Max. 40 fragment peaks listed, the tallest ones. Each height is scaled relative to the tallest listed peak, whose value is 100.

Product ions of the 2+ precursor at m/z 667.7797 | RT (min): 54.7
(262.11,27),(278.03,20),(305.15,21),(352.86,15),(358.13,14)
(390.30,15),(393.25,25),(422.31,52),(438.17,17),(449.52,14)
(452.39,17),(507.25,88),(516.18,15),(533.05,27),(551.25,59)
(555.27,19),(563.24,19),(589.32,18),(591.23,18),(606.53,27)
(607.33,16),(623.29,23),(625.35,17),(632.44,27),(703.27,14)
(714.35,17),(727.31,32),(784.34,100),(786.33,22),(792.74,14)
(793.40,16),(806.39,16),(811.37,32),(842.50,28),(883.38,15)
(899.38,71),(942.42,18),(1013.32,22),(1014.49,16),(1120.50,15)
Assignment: ASYNDGGYNMSR
Match confidence: 99%
Calculated monoisotopic mass: 1333.5357 Da | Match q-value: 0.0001 | Measured neutral mass: 1333.545 Da | Order not shown by the fragments: S2-Y3, G7-Y8, S11-R12
Peak labels:
y7	784.34
y4	507.25
y8	899.38
b5	551.25
y6	727.31
y2	262.11
y11^2	632.44
y3	393.25
y9	1013.32
b6-NH3	591.23
b9	942.42
y9 13C	1014.49

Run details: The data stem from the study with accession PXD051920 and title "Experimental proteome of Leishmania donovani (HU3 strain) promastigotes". Taxon: Leishmania donovani. Sample conditions: strain: HU3; material: promastigote cells; time: mid-logarithmic growth phase; medium: RPMI with 10% fetal bovine serum and hemin. The digest was prepared with trypsin. Which instrument? LTQ Orbitrap Velos. Fragment tolerance: 0.5 m/z.